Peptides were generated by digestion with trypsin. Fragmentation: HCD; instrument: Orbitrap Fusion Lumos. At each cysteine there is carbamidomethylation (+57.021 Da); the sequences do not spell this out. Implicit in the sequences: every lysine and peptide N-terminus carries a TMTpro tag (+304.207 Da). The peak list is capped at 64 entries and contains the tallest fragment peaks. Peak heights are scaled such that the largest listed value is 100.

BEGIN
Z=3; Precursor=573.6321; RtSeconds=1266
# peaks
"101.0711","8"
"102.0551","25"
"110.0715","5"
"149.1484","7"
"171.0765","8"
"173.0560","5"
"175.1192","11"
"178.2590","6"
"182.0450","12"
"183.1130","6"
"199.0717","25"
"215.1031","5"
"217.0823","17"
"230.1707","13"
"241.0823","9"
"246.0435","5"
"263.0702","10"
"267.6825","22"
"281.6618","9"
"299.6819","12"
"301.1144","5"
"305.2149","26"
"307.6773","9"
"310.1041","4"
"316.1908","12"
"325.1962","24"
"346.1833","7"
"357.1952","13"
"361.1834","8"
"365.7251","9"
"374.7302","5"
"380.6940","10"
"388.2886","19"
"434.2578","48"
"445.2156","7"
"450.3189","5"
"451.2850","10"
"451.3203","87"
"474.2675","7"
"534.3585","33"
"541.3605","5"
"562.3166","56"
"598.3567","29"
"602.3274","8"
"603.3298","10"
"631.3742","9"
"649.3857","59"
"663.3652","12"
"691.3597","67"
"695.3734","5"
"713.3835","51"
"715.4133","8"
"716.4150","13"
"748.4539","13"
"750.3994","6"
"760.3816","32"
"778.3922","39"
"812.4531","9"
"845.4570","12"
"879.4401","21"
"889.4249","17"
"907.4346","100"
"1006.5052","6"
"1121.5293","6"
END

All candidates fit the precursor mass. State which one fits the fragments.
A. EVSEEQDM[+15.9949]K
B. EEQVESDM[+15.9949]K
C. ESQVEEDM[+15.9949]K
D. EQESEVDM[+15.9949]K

Result: D, EQESEVDM[+15.9949]K.

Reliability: high, 99%
Fragment assignments: {"b5": 907.4346, "y1": 451.3203, "b3": 691.3597, "y3-CH4SO": 649.3857, "b2": 562.3166, "y3": 713.3835, "b1": 434.2578, "b4": 778.3922, "y2-CH4SO": 534.3585, "b4-H2O": 760.3816, "y2": 598.3567, "whole tag": 305.2149, "int ES-H2O": 199.0717, "immonium E": 102.0551, "y3-CH4SO 2+": 325.1962, "y2-CH4SO 2+": 267.6825, "a5": 879.4401, "b5-H2O": 889.4249, "int ES": 217.0823, "y4-CH4SO": 748.4539, "y3 2+": 357.1952, "y2 2+": 299.6819, "a3": 663.3652, "int DM[+15.9949]": 263.0702, "y4": 812.4531, "immonium Q": 101.0711, "b7": 1121.5293, "b6": 1006.5052, "a4": 750.3994, "int VD": 215.1031, "y3-H2O": 695.3734}